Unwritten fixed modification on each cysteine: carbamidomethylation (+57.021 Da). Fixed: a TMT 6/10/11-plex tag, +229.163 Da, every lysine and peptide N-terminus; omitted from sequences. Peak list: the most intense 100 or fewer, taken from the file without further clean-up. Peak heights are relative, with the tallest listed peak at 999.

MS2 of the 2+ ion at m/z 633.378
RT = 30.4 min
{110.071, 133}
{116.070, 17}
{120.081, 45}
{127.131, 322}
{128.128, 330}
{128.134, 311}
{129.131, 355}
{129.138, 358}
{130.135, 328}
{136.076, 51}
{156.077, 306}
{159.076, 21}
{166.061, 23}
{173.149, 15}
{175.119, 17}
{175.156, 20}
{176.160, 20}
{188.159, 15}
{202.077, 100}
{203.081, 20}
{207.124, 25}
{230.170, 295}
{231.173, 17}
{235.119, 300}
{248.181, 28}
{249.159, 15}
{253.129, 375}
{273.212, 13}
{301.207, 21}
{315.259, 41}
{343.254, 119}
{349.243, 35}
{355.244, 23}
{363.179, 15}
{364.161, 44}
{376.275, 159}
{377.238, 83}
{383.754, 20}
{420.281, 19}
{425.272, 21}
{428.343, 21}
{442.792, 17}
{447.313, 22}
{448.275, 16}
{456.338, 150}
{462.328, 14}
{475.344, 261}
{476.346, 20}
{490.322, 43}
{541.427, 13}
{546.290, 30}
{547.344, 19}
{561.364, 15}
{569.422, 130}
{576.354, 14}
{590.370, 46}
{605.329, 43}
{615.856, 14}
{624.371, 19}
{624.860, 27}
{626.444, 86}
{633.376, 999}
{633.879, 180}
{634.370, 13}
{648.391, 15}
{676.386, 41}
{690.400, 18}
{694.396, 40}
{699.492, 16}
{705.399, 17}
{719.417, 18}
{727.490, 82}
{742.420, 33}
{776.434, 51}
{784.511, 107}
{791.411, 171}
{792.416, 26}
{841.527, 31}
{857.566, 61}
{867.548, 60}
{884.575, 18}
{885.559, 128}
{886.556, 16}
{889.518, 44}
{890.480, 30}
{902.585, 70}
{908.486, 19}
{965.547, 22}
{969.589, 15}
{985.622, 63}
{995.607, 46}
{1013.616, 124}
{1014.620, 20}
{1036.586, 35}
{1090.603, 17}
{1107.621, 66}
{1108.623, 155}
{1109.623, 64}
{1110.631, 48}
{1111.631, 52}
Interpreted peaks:
ion	m/z
y1+	376.275
y2+	475.344
y3+	590.370
y4+	705.399
y5+	776.434
b1+	343.254
b2+	490.322
b3+	561.364
b4+	676.386
b5+	791.411
b6+	890.480
a1+	315.259
a2+	462.328
a4+	648.391
precursor-H2O++	624.371
precursor-NH3++	624.860
precursor++	633.376
F immonium	120.081
cleaved tag	230.170
reporter ion	127.131
reporter ion	128.128
reporter ion	128.134
reporter ion	129.131
reporter ion	129.138
reporter ion	130.135
cleaved tag iso1	231.173
y2+ iso1	476.346
precursor++ iso1	633.879
b5+ iso1	792.416
Peptide matches:
1) IFADDVK (very likely)
2) LFADDVK (long shot)
Chemical formula: C53[13C]8H98N10[15N]2O16 | Calculated mass: 1264.7433 Da | Measured neutral mass: 1264.741 Da

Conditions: The biological source of the sample is Chryseobacterium sp. P567. Conditions of this sample: strain: WX1; material: cells; time: 24 h; medium: doxycycline degradation medium. The proteins had been digested by trypsin. Acquired on Orbitrap Exploris 480 with HCD.